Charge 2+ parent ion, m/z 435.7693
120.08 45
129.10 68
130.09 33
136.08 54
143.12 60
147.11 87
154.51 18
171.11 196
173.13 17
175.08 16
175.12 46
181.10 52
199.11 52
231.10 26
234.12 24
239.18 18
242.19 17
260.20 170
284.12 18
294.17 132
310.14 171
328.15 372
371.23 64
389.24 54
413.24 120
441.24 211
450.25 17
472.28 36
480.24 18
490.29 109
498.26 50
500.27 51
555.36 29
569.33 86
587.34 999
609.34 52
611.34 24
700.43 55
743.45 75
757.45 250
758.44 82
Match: IGIPTEIK
Certainty: 99%
Modified residues: none
Chemical formula: C40H71N9O12
Error: +2.1 ppm
Explained intensity: 82%
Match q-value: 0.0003
What each peak is: 129.10 = y1-H2O, 130.09 = y1-NH3, 143.12 = a2, 147.11 = y1, 171.11 = b2, 181.10 = internal PT-H2O, 199.11 = internal PT, 231.10 = internal TE, 242.19 = y2-H2O, 260.20 = y2, 294.17 = y5++, 310.14 = internal PTE-H2O, 328.15 = internal PTE, 371.23 = y3-H2O, 389.24 = y3, 441.24 = internal IPTE, 472.28 = y4-H2O, 490.29 = y4, 569.33 = y5-H2O, 587.34 = y5, 611.34 = b6, 700.43 = y6, 757.45 = y7

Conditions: Enzyme: trypsin. MS/MS on Q Exactive HF, fragmentation by HCD.